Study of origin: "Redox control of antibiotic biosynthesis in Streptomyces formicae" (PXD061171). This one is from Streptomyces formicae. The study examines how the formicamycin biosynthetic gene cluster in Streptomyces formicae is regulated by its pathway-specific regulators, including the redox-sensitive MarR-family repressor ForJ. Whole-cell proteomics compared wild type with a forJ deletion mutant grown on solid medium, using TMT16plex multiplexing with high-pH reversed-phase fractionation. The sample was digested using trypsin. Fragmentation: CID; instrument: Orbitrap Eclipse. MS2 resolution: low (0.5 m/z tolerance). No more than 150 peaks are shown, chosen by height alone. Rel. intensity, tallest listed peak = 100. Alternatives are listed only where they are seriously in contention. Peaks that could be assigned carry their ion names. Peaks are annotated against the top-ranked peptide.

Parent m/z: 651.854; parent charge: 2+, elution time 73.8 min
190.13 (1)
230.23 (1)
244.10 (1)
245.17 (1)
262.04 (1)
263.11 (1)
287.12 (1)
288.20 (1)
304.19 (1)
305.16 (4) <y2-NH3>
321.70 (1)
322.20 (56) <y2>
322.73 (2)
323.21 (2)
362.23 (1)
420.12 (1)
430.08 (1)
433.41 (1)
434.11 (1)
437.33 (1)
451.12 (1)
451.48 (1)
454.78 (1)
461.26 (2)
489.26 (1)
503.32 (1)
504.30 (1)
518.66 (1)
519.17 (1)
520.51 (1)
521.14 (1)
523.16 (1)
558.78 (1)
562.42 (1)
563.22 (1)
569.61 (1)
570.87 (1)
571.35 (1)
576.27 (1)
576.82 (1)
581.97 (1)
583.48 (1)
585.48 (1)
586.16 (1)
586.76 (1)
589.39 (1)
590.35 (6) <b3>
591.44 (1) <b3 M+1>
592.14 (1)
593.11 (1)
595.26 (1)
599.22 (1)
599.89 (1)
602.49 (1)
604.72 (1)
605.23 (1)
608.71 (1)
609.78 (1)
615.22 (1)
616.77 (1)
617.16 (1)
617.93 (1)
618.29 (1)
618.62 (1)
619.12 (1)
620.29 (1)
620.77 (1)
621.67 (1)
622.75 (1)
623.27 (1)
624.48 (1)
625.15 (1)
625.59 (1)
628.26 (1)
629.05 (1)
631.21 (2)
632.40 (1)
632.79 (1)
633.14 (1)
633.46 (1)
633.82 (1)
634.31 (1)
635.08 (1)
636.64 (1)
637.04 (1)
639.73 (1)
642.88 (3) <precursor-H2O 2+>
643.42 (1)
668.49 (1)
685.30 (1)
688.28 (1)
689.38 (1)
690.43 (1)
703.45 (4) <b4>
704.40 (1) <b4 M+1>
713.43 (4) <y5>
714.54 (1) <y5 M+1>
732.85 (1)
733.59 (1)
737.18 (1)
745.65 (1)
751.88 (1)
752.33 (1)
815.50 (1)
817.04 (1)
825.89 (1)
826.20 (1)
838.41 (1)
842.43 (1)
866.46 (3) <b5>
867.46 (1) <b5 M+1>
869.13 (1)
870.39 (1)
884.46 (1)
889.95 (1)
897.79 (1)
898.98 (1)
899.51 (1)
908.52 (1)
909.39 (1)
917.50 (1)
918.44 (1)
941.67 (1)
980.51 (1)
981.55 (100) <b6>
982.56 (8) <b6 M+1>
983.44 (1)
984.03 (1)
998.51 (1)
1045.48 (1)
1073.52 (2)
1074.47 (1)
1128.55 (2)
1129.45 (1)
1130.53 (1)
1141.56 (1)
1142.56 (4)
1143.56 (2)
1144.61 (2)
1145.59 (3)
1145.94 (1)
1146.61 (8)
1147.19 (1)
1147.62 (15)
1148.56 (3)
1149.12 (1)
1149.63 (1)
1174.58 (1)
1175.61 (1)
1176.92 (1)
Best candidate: (tmtpro)-GVELYDFR
Confidence: 99%
Alternative assignments: none found
Modified residues: a TMTpro tag on the N-terminus
Calculated monoisotopic mass: 1301.6940 Da
Intensity explained: 63%
Cleavages seen: 4 of 7
Protein: Secreted protein (KY5_3471c, A0A291Q9W5)
Position in protein: 192-199
Organism: Streptomyces formicae
Measured neutral mass: 1301.693 Da
Order not fixed by the main ion series: G1-E3, F7-R8